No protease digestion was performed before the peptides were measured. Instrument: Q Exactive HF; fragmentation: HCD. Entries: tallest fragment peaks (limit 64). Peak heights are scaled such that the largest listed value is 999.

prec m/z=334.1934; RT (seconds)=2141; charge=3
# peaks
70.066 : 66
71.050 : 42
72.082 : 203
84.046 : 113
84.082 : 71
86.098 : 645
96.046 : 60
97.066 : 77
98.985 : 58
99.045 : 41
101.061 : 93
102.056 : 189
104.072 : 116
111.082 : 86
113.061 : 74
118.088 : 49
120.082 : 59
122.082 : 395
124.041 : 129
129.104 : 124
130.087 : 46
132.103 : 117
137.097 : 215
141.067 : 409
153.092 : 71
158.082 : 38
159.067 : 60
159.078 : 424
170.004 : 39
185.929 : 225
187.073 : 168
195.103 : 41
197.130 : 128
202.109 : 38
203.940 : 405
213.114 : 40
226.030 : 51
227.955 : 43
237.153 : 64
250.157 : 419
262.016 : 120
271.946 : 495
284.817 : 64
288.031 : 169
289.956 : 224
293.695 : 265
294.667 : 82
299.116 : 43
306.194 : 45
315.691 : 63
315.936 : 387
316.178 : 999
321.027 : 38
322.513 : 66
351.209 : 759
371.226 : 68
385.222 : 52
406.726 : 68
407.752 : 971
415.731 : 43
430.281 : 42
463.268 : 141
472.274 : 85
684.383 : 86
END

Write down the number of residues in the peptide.
Its length is 9 residues.

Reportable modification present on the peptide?
No, none to report.

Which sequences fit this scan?
GEIDRARAI
Chance of being right: 99%
Not ruled out: none close

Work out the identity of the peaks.
mz,ion
84.046,immonium E-18
86.098,immonium L/I
102.056,immonium E
132.103,y1
159.078,a2
187.073,b2
293.695,y5^2+
351.209,y6^2+
385.222,int(IDR)
407.752,y7^2+
430.281,y4
463.268,y8-18^2+
472.274,y8^2+
684.383,y6-17